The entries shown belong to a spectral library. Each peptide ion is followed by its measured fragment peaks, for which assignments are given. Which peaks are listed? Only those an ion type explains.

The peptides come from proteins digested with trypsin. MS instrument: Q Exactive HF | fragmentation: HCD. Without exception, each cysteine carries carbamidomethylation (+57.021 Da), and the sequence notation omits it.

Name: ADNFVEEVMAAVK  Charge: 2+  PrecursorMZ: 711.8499
[120.081, 100] "Imm-F"
[129.102, 46] "y1-H2O"
[130.086, 24] "y1-NH3"
[147.113, 41] "y1"
[159.077, 8] "a2"
[187.071, 14] "b2"
[246.182, 7] "y2"
[301.114, 24] "b3"
[317.218, 7] "y3"
[388.256, 8] "y4"
[420.187, 10] "a4"
[448.185, 9] "b4"
[519.302, 10] "y5"
[747.405, 7] "y7"
[876.451, 24] "y8"
[975.520, 16] "y9"
Confidence: confident

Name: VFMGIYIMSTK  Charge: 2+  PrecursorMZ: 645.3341
[120.081, 100] "Imm-F"
[129.102, 11] "y1-H2O"
[130.086, 4] "y1-NH3"
[136.076, 14] "Imm-Y"
[143.118, 4] "int GI-CO"
[147.113, 7] "y1"
[171.112, 2] "int GI"
[189.069, 4] "int MG"
[217.136, 1] "int IM-CO"
[219.149, 69] "a2"
[245.132, 1] "int IM"
[247.144, 29] "b2"
[248.158, 4] "y2"
[249.160, 5] "int IY-CO"
[251.122, 8] "int FM-CO"
[277.154, 5] "int IY"
[279.116, 2] "int FM"
[302.154, 6] "int MGI"
[334.176, 7] "int GIY"
[335.192, 12] "y3"
[336.137, 3] "int FMG"
[408.197, 1] "int YIM"
[435.205, 2] "b4"
[448.223, 1] "y4-H2O"
[465.218, 5] "int MGIY"
[466.233, 14] "y4"
[579.317, 7] "y5"
[742.380, 13] "y6"
[855.463, 2] "y7"
[912.486, 14] "y8"
[1043.528, 12] "y9"
[1190.592, 2] "y10"
Confidence: confident

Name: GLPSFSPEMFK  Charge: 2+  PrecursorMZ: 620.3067
[120.081, 100] "Imm-F"
[129.102, 58] "y1-H2O"
[130.086, 31] "y1-NH3"
[143.118, 67] "a2"
[147.113, 58] "y1"
[171.113, 17] "b2"
[276.168, 12] "y2-H2O"
[294.182, 15] "y2"
[425.223, 15] "y3"
[651.319, 53] "y5"
[738.347, 32] "y6"
[885.414, 40] "y7"
[972.449, 68] "y8"
[1069.506, 15] "y9"
Confidence: fairly confident
Lower-ranked matches: GIPSFSPEMFK (doubtful)

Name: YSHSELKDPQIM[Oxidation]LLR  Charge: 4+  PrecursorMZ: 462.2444
[136.076, 100] "Imm-Y"
[158.092, 5] "y1-NH3"
[175.119, 38] "y1"
[185.091, 5] "int DP-CO"
[197.103, 3] "int SH-CO"
[198.124, 4] "int PQ-CO"
[213.087, 5] "int DP"
[217.082, 4] "int SE"
[223.108, 7] "a2"
[225.098, 20] "int SH"
[226.119, 16] "int PQ"
[251.101, 3] "b2"
[271.177, 6] "y2-NH3"
[288.203, 21] "y2"
[370.151, 4] "b3-H2O"
[388.162, 7] "b3"
[401.287, 42] "y3"
[475.191, 3] "b4"
[484.325, 35] "y4-CH4SO"
[548.323, 23] "y4"
[586.221, 4] "b5-H2O"
[597.410, 13] "y5-CH4SO"
[604.235, 8] "b5"
[661.409, 8] "y5"
[717.318, 7] "b6"
[942.429, 4] "b8-H2O"
[960.441, 7] "b8"
Confidence: confident